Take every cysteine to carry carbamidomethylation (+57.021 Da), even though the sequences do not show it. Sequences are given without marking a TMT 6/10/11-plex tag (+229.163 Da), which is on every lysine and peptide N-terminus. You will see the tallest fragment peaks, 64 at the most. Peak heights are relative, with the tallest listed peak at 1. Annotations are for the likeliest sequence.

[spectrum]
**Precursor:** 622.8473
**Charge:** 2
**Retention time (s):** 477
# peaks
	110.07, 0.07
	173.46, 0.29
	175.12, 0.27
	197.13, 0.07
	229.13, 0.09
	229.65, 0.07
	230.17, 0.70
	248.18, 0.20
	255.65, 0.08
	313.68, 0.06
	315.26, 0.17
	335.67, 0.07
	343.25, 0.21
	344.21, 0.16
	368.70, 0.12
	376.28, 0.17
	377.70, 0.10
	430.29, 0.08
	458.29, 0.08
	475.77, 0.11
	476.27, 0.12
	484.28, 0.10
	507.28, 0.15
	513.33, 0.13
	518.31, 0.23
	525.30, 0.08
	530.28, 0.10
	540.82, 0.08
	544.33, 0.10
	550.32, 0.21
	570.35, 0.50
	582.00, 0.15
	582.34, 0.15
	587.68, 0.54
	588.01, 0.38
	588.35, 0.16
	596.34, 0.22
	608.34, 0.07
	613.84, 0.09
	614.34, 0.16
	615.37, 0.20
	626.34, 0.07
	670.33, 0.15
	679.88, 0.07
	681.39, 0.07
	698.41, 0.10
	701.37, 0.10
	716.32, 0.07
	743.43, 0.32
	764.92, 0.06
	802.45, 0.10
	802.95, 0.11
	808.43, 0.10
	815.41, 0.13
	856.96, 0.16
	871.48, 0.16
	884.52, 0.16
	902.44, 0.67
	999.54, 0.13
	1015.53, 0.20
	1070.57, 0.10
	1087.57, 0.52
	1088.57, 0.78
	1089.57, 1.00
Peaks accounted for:
175.12	y1
229.13	y2-17
230.17	whole tag
315.26	a1
343.25	b1
430.29	b2
544.33	b3
613.84	p-18^2
614.34	p-17^2
615.37	b4
701.37	y6
743.43	b5
815.41	y7
871.48	b6
902.44	y8
999.54	b7
1070.57	b8
Sequences that fit:
- ISNAQQQAR - very high
Molecular formula: C48[13C]4H90N17[15N]O17 | Bonds covered: 8 of 8 | Organism: Chaetomium thermophilum

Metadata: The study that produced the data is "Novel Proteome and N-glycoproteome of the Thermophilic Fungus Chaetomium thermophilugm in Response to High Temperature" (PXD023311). Material from Thermochaetoides thermophila was analysed. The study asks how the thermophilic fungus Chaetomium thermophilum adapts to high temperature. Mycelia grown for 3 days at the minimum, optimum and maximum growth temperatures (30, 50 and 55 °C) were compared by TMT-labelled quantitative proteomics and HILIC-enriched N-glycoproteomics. The sample: strain: CGMCC 3.17990; material: mycelium; medium: CCM medium; time: 3 days growth; temperature: 30, 50 and 55 °C mixed in one TMT set; fraction: 13. The peptides come from proteins digested with trypsin. Tandem mass spectra were obtained on Q Exactive Plus by means of HCD fragmentation.